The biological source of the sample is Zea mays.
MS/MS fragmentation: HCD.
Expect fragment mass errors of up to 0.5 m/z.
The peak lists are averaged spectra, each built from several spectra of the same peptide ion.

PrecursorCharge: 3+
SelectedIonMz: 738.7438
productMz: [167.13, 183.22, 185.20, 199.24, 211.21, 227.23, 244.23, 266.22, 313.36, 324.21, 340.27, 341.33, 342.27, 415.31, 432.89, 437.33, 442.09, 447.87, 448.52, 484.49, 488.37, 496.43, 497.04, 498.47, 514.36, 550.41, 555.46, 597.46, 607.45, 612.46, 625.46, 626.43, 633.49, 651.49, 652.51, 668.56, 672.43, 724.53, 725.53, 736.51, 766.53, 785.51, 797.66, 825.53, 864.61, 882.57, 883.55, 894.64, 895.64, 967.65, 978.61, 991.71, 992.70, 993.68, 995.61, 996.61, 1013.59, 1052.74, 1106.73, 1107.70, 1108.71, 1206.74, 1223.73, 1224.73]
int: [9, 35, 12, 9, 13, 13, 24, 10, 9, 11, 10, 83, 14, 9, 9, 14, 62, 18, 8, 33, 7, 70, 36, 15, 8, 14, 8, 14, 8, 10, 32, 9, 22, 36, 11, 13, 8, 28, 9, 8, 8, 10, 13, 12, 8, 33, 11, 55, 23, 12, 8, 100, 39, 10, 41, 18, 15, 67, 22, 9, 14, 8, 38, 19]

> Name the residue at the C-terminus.
K = lysine.

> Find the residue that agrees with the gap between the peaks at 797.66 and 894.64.
Between the peaks lies a gap of 96.98, matching proline (P), for which the residue mass is 97.05.

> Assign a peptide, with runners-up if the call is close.
PIYNHVTGLLDPPELITPPK
Conf.: 0.99

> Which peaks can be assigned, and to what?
{"y9": 991.71, "y3": 341.33, "y9^2": 496.43, "b8^2": 442.09, "y8": 894.64, "b9": 995.61, "y9 iso1": 992.70, "b11": 1223.73, "y6-17": 651.49, "a2": 183.22, "b8": 882.57, "b5": 625.46, "b6": 724.53, "y2": 244.23, "y8 iso1": 895.64, "y10": 1106.73, "b11 iso1": 1224.73, "y8^2": 447.87, "b9 iso1": 996.61, "b9^2": 498.47, "b10": 1108.71, "a5": 597.46, "y2-17": 227.23, "b2": 211.21, "y6": 668.56, "y7": 797.66, "b7": 825.53, "a9": 967.65, "y6-17 iso1": 652.51, "b8 iso1": 883.55, "b11^2": 612.46, "b6 iso1": 725.53, "y10 iso1": 1107.70, "b5 iso1": 626.43, "b5^2": 313.36, "b11-17": 1206.74, "y5": 555.46, "b5-18": 607.45, "b9-17": 978.61, "b4": 488.37}